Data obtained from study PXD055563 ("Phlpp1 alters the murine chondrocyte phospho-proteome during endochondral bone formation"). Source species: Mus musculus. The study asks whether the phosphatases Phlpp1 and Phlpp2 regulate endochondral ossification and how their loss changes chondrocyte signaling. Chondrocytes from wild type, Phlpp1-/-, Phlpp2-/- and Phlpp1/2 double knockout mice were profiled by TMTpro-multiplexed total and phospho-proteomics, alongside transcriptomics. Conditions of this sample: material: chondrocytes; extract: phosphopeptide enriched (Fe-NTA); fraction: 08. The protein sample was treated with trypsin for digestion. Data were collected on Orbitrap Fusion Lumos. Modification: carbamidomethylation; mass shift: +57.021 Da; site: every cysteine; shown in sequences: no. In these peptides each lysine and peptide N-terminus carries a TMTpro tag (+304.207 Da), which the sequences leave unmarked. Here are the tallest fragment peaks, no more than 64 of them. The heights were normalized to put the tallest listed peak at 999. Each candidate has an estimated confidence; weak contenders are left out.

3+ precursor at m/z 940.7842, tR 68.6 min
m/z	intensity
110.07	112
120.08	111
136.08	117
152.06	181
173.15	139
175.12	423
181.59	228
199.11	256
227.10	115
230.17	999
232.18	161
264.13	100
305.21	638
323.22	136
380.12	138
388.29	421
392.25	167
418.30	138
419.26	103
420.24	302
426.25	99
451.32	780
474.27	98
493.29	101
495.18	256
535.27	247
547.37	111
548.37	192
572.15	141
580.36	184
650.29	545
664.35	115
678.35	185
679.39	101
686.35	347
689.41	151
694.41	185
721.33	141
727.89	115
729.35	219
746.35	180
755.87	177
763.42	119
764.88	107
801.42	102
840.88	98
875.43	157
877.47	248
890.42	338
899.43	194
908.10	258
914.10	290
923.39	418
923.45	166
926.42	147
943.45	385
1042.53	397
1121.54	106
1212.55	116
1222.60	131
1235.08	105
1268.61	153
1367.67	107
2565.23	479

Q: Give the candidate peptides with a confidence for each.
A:
#1 DDDASDKVFEDNS(ph)NEK (0.99)

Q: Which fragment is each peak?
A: imm(F) at 120.08; cleaved tag at 305.21; a1 at 392.25; b1 at 420.24; y1 at 451.32; b2 at 535.27; y2 at 580.36; b3 at 650.29; b7^2+ at 678.35; y3 at 694.41; b4 at 721.33; b8^2+ at 727.89; y4-H3PO4 at 763.42; b9^2+ at 801.42; y5-H3PO4 at 877.47; b6 at 923.39; b11^2+ at 923.45; y7-H3PO4 at 1121.54; y8-H3PO4 at 1268.61; y9-H3PO4 at 1367.67

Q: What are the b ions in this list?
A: b1, b2, b3, b4, b6, b7, b8, b9 and b11.

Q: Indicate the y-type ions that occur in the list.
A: y1, y2 and y3.

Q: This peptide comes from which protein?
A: 17S U2 SnRNP complex component HTATSF1 (Htatsf1, Q8BGC0), residues 693 to 708.